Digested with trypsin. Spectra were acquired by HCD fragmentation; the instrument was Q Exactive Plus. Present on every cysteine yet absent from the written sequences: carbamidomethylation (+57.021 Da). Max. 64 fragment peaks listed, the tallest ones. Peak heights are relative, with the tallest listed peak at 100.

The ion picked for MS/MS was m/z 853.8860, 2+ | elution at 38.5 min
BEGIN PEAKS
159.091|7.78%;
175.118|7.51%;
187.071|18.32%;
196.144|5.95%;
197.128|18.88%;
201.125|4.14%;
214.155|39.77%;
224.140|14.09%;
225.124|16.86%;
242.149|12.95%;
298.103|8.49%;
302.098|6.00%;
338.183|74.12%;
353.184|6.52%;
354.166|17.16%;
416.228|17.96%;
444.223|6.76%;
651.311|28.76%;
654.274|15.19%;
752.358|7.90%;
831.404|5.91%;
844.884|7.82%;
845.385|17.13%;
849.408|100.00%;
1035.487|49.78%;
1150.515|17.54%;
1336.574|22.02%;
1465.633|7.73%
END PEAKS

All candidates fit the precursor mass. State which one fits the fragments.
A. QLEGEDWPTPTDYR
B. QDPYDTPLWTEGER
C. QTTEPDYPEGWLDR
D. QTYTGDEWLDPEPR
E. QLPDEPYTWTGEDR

Final answer: A, QLEGEDWPTPTDYR. Matched fragment ions of the b and y series: 10 for A, 1 for B, 3 for C, 1 for D and 3 for E.

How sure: 0.99
Fragment assignments: 159.09: immonium W; 175.12: y1; 187.07: EG internal; 214.16: a2; 224.14: b2-H2O; 225.12: b2-NH3; 242.15: b2; 302.10: GED internal; 338.18: y2; 353.18: b3-H2O; 354.17: b3-NH3; 651.31: y5; 654.27: b6-H2O; 752.36: y6; 831.40: y7-H2O; 844.88: parent-H2O++; 845.39: parent-NH3++; 849.41: y7; 1035.49: y8; 1150.52: y9; 1336.57: y11; 1465.63: y12